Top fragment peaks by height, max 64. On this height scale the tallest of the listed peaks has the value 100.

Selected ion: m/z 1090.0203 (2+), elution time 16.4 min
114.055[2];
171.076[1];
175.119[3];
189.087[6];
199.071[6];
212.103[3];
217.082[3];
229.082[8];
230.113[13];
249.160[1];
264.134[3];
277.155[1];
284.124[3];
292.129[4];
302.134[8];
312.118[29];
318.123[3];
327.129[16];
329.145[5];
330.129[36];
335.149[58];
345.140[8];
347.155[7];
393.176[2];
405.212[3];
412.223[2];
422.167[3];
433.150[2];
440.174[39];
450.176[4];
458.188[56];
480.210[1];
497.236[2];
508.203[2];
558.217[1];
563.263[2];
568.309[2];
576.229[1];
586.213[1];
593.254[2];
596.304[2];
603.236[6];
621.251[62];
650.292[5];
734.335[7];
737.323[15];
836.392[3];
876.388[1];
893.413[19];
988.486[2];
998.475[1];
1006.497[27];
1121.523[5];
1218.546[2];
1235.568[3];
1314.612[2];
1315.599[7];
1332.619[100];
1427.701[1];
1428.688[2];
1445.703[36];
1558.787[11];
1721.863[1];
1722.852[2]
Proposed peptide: (+42.01)-ADTQYILPNDIGVSSLDC(+57.02)R
Reliability: secure, 99%
Mods: acetylation on the N-terminus and carbamidomethylation on C18
Calculated mass: 2178.0263 Da
Peak labels:
  1332.62 y12
  621.25 b5
  335.15 y2
  458.19 b4
  440.17 b4-H2O
  330.13 b3
  1445.70 y13
  312.12 b3-H2O
  1006.50 y9
  893.41 y8
  327.13 int. PND
  737.32 y6
  230.11 int. TQ
  1558.79 y14
  345.14 int. DTQ
  229.08 b2
  302.13 a3
  1315.60 y12-NH3
  734.34 b6
  603.24 b5-H2O
  199.07 int. DT-H2O
  189.09 int. DT-CO
  1121.52 y10
  650.29 y5
  450.18 y3
  292.13 int. QY
  175.12 y1
  217.08 int. DT
  318.12 y2-NH3
  1235.57 y11
  212.10 int. PN
  405.21 int. QYI
  264.13 int. QY-CO
  836.39 y7
  593.25 a5
  1314.61 y12-H2O
  1218.55 y11-NH3
  596.30 int. PNDIGV
  393.18 int. TQY
  114.06 b1
  1428.69 y13-NH3
  433.15 y3-NH3
  563.26 y4
  497.24 int. PNDIG
  508.20 int. DTQY
  1722.85 y15 isotope
  988.49 y9-H2O
  277.16 int. YI
  876.39 y8-NH3
  1721.86 y15
  249.16 int. YI-CO
  1427.70 y13-H2O

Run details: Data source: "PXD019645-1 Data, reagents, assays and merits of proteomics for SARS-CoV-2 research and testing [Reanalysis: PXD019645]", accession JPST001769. The digesting enzyme was trypsin. Acquisition was done on Orbitrap Fusion Lumos.